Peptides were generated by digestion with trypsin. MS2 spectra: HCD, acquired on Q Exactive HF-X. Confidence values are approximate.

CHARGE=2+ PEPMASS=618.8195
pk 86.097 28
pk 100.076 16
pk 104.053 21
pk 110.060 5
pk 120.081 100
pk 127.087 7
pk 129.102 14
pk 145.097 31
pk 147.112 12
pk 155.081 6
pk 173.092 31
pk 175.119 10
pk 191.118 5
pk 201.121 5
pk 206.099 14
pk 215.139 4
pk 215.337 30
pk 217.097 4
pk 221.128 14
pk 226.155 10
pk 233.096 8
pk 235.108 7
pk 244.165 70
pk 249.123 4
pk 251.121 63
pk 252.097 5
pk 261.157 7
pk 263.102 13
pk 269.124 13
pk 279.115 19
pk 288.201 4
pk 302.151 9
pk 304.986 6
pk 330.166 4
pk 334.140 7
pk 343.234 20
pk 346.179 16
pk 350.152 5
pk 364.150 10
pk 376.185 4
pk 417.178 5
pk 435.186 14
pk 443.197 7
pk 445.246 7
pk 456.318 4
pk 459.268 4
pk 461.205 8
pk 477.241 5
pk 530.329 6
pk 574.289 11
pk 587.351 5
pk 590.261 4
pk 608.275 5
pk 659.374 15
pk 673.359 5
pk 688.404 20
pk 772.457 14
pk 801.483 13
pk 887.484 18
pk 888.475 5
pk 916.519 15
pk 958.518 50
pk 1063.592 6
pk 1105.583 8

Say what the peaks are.
| m/z | ion |
|---|---|
| 175.119 | y1 +R |
| 288.201 | y2 +I |
| 530.329 | y4 +EI |
| 659.374 | y5 +E |
| 772.457 | y6 +I |
| 887.484 | y7 +D |
| 958.518 | y8 +A |
| 1105.583 | y9 +F |
| 279.115 | b2 +MF |
| 350.152 | b3 +A |
| 251.121 | a2 |
| 334.140 | int(FAD) |
| 86.097 | imm. L/I |
| 104.053 | imm. M |
| 120.081 | imm. F |

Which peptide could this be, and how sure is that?
MFADIEEIIR
Reliability: 99%

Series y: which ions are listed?
y1, y2, y4, y5, y6, y7, y8 and y9.

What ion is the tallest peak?
The ion imm. F accounts for m/z 120.081: the immonium ion of phenylalanine.

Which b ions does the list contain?
b2 and b3.